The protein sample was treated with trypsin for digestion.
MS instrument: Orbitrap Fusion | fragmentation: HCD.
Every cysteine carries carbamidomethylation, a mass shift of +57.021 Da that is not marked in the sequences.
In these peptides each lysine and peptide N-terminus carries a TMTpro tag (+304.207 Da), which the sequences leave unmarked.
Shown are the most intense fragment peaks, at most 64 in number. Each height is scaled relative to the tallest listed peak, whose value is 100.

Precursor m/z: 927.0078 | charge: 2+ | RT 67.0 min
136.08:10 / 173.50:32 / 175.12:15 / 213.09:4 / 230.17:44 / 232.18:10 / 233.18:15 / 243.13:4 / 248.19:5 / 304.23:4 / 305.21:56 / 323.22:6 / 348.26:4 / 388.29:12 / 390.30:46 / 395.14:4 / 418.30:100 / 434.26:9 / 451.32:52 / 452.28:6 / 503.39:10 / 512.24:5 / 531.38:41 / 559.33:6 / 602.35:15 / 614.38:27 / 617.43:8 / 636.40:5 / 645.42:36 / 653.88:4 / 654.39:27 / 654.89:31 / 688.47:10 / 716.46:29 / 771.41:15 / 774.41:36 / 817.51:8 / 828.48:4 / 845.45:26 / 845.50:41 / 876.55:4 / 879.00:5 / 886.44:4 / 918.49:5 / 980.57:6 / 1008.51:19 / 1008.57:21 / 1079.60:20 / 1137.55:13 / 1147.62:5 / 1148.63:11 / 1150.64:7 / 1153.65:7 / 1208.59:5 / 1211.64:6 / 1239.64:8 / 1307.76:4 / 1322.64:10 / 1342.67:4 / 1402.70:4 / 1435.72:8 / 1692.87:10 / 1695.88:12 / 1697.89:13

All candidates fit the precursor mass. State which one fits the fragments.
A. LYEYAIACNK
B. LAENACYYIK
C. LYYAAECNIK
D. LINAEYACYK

D fits best. Matched b and y ions per candidate: 5 for A, 4 for B, 4 for C and 18 for D.

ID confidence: 0.99
Matched peaks:
451.32: y1
614.38: y2
774.41: y3
845.45: y4
1008.51: y5
1137.55: y6
1208.59: y7
1322.64: y8
1435.72: y9
418.30: b1
531.38: b2
645.42: b3
716.46: b4
845.50: b5
1008.57: b6
1079.60: b7
1239.64: b8
1402.70: b9
828.48: b5-NH3
390.30: a1
503.39: a2
617.43: a3
688.47: a4
817.51: a5
980.57: a6
1211.64: a8
918.49: parent-NH3^2+
395.14: internal-YAC
136.08: imm. Y
305.21: whole tag